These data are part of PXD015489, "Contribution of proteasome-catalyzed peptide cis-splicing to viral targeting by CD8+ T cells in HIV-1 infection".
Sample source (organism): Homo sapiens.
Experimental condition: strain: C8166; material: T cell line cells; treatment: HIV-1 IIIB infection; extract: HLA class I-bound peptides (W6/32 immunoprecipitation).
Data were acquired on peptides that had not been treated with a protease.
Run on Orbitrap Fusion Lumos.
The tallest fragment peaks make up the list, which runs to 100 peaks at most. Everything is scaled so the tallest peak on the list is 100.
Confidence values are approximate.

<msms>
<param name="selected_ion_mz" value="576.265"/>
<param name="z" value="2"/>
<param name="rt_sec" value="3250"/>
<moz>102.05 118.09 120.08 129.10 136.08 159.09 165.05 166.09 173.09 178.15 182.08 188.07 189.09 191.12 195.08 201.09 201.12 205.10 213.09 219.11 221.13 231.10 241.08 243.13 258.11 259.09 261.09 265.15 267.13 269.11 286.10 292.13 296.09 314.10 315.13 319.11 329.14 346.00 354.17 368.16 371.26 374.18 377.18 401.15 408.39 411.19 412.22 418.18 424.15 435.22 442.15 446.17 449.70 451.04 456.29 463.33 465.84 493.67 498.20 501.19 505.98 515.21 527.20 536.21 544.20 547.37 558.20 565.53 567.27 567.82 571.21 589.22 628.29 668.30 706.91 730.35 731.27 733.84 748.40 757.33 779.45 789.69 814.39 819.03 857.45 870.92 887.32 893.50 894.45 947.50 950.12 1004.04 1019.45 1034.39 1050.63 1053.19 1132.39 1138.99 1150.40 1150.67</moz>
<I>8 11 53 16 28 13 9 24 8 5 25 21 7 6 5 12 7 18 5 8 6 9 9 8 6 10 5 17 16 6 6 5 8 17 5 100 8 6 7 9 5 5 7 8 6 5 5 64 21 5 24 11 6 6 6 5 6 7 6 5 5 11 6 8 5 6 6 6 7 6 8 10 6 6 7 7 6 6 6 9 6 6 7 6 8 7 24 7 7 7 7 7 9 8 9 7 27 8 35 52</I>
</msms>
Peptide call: AEQADLEQTF, fairly confident
Modifications: none; Elemental formula: C49H74N12O20; Share of listed intensity explained: 14%; Bond coverage: 7 of 9; Taxon: Homo sapiens
Explained peaks: 102.05 -> imm(E), 120.08 -> imm(F), 166.09 -> y_1, 173.09 -> a_2, 201.09 -> b_2, 267.13 -> y_2, 329.14 -> b_3, 377.18 -> y_3-H2O, 515.21 -> b_5, 628.29 -> b_6, 757.33 -> b_7